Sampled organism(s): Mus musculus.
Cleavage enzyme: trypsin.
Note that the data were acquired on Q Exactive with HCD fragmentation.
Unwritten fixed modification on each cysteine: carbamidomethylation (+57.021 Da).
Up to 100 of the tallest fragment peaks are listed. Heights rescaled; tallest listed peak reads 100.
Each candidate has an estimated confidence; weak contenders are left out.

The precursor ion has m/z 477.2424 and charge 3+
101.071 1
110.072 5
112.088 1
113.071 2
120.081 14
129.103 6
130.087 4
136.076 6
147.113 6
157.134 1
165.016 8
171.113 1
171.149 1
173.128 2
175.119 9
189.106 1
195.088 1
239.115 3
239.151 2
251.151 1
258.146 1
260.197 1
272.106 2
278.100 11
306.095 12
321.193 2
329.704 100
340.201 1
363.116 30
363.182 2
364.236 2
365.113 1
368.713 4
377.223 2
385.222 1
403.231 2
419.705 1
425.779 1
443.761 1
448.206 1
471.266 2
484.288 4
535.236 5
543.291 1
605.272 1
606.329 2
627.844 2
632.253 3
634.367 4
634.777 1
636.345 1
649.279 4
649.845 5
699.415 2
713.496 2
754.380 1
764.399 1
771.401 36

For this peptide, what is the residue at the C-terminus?
K, that is, lysine.

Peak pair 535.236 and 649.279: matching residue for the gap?
The spacing comes out at 114.043. That corresponds to asparagine (N), residue mass 114.043.

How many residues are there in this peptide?
A total of 13 residues.

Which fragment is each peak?
110.072 = imm(H) | 120.081 = imm(F) | 129.103 = y1-H2O | 130.087 = y1-NH3 | 147.113 = y1 | 258.146 = y2-H2O | 364.236 = b3 | 535.236 = y5 | 632.253 = y6-NH3 | 634.367 = b6 | 649.279 = y6

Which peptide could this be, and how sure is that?
ILHVNGFNGDSEK - confident, 99%

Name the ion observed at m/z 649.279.
The ion at m/z 649.279 is y6, corresponding to the last 6 residues (NGDSEK), charge 1+.

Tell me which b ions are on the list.
b3 and b6.

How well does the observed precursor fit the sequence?
We calculate m/z 477.2405, so the error is +3.9 ppm.

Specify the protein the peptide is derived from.
Isoform XLas-4 of Guanine nucleotide-binding protein G(s) subunit alpha isoforms XLas (Gnas, Q6R0H7-4), residues 801 to 813.